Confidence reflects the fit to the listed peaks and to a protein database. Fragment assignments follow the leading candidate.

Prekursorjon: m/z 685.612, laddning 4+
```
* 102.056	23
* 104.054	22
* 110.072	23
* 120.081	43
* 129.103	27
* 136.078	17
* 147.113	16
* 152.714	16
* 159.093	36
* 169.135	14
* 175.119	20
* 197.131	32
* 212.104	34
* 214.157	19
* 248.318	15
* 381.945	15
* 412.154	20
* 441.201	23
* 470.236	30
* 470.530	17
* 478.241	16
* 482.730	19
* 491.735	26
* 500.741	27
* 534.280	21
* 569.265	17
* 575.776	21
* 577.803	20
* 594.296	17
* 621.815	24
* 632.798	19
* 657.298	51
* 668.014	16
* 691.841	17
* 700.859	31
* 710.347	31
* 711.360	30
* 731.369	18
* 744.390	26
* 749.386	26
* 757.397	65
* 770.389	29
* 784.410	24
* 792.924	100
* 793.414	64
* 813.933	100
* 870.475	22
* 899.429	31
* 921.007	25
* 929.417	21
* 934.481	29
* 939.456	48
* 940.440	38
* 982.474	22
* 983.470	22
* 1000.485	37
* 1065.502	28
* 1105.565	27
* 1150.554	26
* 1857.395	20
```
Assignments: 102.056 (Imm-E); 104.054 (Imm-M); 110.072 (Imm-H); 129.103 (y1-H2O); 147.113 (y1); 441.201 (b7-H2O++); 478.241 (y4); 491.735 (b8-H2O++); 500.741 (b8++); 621.815 (y12++); 657.298 (b5); 691.841 (y14-H2O++); 700.859 (y14++); 731.369 (y7-H2O); 749.386 (y7); 757.397 (y15++); 770.389 (b6); 813.933 (y16++); 870.475 (y17++); 899.429 (b7); 921.007 (y18++); 982.474 (b8-H2O); 983.470 (b8-NH3); 1000.485 (b8); 1105.565 (y11)
Top hit: QRQEDLETILITGHGAIDTAVEAMK
Posterior probability: 99%
Mods: none
Molecular formula: C116H195N33O41S
Monoisotopic mass: 2738.3909 Da
Share of listed intensity explained: 44%
Cleavages seen: 12 of 24
Source protein: Sigma-54-dependent Fis family transcriptional regulator (C3Y92_00605, A0A4P6HFU7)
Location: 72-96
Observed mass: 2738.419 Da
Order not shown by the fragments: Q1-D5, T12-G13, G15-D18, T19-V21, E22-M24

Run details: Sample details: material: cells; genotype: wild type; treatment: electron donor: methanol; dose: 20 mM; medium: sulfate basal medium with cobalt and vitamin B12; time: mid-exponential phase. Proteolysis was carried out with trypsin. Setup: Orbitrap Exploris 480, HCD.